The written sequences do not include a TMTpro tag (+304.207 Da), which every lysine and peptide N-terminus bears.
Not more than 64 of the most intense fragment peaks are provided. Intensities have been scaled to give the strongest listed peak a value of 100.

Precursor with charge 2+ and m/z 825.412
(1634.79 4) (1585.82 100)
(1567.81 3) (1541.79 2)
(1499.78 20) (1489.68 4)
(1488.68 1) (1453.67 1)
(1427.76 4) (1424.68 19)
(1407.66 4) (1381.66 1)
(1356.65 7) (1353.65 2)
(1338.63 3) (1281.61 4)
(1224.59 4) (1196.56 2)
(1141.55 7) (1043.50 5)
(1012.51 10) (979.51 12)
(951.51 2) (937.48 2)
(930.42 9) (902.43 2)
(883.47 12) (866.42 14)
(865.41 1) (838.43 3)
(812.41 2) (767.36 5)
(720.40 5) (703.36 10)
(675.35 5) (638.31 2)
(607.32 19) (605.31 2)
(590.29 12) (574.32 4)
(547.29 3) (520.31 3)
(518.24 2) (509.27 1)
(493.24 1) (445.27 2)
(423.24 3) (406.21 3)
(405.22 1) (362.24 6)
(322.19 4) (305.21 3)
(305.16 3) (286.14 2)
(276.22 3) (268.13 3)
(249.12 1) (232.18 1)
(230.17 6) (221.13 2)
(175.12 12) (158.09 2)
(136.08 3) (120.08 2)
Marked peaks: 120.08 is immonium F, 136.08 is immonium Y, 158.09 is y1-17, 175.12 is y1, 268.13 is internal-PST-18, 286.14 is internal-PST, 305.16 is y2-17, 305.21 is intact tag, 322.19 is y2, 362.24 is b1, 406.21 is y3-17, 423.24 is y3, 445.27 is b2-64, 493.24 is y4-17, 509.27 is b2, 574.32 is b3-64, 590.29 is y5-17, 607.32 is y5, 638.31 is b3, 703.36 is b4-64, 720.40 is y6, 767.36 is b4, 866.42 is b5-64, 883.47 is y7, 902.43 is a5, 930.42 is b5, 979.51 is b6-64, 1012.51 is y8, 1043.50 is b6, 1141.55 is y9, 1224.59 is y10-64
Potential peptides:
- GM[+15.9949]EEYIPSTFR [confident, 99%]
Modifications: oxidation on M2
Formula: C67[13C]7H113N15[15N]2O23S
Explained intensity: 45%
Cleavages seen: 9 of 10
Species: Mus musculus

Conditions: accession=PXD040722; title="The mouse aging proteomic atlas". Source organism: Mus musculus. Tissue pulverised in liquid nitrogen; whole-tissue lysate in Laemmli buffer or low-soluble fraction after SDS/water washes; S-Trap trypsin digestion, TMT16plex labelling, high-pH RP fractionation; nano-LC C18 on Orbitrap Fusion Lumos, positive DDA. The sample: strain: C57BL/6J; genotype: wild type; mixed in run: ages 6, 15, 24 and 30 months. The protein sample was treated with trypsin for digestion. The instrument in this experiment was Orbitrap Fusion Lumos.